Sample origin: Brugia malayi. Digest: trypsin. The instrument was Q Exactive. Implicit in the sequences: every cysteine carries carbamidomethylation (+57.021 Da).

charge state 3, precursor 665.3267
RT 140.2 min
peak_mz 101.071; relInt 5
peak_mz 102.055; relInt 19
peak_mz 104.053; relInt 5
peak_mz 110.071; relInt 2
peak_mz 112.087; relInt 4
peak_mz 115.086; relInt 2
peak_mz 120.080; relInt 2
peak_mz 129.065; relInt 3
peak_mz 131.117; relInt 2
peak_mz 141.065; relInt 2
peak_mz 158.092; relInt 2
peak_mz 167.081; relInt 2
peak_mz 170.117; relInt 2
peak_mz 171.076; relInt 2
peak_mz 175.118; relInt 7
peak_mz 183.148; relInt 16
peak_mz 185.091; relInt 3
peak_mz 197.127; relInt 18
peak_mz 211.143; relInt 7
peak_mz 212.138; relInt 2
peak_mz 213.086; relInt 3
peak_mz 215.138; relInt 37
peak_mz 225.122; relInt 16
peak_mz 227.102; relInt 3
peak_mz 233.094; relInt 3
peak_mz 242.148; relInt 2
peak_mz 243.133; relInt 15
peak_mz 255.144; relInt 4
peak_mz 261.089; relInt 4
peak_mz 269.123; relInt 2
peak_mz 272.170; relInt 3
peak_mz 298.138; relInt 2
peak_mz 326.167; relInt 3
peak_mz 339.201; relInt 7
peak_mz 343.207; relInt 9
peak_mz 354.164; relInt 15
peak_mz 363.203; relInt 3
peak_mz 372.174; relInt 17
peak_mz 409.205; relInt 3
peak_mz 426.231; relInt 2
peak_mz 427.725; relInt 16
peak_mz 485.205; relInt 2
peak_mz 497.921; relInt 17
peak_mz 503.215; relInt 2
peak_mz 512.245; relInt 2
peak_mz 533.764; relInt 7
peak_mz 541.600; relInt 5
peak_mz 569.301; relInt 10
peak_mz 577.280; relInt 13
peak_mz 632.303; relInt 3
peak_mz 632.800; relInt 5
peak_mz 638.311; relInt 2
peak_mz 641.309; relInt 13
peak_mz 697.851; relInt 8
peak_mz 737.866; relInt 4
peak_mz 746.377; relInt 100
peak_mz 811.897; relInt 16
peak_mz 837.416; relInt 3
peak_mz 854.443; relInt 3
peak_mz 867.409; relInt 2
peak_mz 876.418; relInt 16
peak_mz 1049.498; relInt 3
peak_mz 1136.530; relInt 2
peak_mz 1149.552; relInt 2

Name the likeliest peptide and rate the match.
ELEMPLQSPDERPEAPR
Confidence: 99%

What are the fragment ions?
101.071 immonium Q; 102.055 a1; 104.053 immonium M; 112.087 immonium R-NH3; 158.092 y1-NH3; 167.081 internal-SP-H2O; 175.118 y1; 183.148 internal-PL-CO; 185.091 internal-SP; 211.143 internal-PL; 213.086 internal-PD; 215.138 a2; 225.122 b2-H2O; 227.102 internal-PE; 233.094 internal-EM-CO; 242.148 internal-LQ; 243.133 b2; 255.144 y2-NH3; 261.089 internal-EM; 272.170 y2; 298.138 internal-PEA; 339.201 internal-PLQ; 343.207 y3; 354.164 b3-H2O; 363.203 y6 2+; 372.174 b3; 426.231 internal-PLQS; 427.725 y7 2+; 485.205 b4-H2O; 503.215 b4; 512.245 internal-ERPE; 533.764 y9 2+; 541.600 y14 3+; 569.301 y5; 577.280 y10 2+; 632.303 y11-H2O 2+; 632.800 y11-NH3 2+; 638.311 internal-PLQSPD; 641.309 y11 2+; 697.851 y12 2+; 737.866 y13-NH3 2+; 746.377 y13 2+; 811.897 y14 2+; 837.416 y7-NH3; 854.443 y7; 867.409 y15-H2O 2+; 876.418 y15 2+; 1049.498 y9-NH3; 1136.530 y10-NH3